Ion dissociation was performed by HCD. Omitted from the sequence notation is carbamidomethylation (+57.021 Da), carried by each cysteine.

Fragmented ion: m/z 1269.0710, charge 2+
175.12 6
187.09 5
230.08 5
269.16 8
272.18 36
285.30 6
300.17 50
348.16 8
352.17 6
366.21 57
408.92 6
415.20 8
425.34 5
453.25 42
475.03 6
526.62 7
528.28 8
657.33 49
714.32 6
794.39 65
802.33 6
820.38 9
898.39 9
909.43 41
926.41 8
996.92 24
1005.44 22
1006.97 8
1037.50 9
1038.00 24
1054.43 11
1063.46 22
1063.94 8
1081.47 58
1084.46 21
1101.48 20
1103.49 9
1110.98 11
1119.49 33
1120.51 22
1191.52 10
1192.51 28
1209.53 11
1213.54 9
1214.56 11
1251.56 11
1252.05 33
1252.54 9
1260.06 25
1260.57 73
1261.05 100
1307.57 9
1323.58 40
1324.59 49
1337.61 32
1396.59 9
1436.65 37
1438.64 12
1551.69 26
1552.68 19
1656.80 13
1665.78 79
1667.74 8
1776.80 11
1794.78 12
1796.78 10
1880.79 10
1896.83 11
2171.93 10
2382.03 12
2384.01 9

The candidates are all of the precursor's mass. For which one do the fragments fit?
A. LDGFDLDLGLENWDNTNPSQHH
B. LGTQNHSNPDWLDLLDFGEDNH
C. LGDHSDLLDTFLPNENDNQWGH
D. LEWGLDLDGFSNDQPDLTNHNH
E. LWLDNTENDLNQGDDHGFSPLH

E
Matched b and y ions by option: 3 for A, 2 for B, 5 for C, 2 for D and 22 for E.

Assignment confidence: almost certain
Annotation: DN internal (230.08), y2 (269.16), a2 (272.18), b2 (300.17), y3 (366.21), y4 (453.25), b4 (528.28), y6 (657.33), y7 (794.39), y8 (909.43), y18-17^2+ (996.92), y18^2+ (1005.44), y19-17^2+ (1054.43), y10-18 (1063.46), y10 (1081.47), b9-17 (1084.46), b9 (1101.48), y20-17^2+ (1110.98), y20^2+ (1119.49), b21^2+ (1191.52), y11-17 (1192.51), y11 (1209.53), b10 (1214.56), parent-18^2+ (1260.06), parent-17^2+ (1260.57), y12 (1323.58), y13 (1436.65), b12-18 (1438.64), y14 (1551.69), y16 (1794.78), b16 (1880.79), b19 (2171.93), b21 (2382.03)